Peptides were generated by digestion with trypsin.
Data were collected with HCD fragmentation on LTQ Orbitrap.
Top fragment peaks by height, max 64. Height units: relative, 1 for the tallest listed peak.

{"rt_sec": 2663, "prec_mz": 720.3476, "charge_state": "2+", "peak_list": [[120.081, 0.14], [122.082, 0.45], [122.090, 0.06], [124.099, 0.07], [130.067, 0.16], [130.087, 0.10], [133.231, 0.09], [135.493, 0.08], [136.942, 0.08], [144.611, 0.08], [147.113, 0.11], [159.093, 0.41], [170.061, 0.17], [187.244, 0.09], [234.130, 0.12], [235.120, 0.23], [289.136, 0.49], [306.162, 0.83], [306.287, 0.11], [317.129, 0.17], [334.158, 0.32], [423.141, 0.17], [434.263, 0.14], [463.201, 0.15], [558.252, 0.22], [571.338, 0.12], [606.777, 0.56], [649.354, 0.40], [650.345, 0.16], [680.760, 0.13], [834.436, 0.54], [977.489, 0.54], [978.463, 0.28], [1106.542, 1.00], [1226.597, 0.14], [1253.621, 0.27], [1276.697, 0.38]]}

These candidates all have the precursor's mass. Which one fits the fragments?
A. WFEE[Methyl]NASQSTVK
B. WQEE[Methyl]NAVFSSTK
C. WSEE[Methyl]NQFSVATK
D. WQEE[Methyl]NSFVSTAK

Candidate A, WFEE[Methyl]NASQSTVK. Counting the matched b and y ions gives 9 for A, 2 for B, 2 for C and 2 for D.

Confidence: very likely, 90%
Assigned peaks:
  120.08 immonium F
  130.09 y1-17
  147.11 y1
  159.09 immonium W
  306.16 a2
  334.16 b2
  434.26 y4
  463.20 b3
  649.35 y6
  834.44 y8
  977.49 y9
  1106.54 y10
  1253.62 y11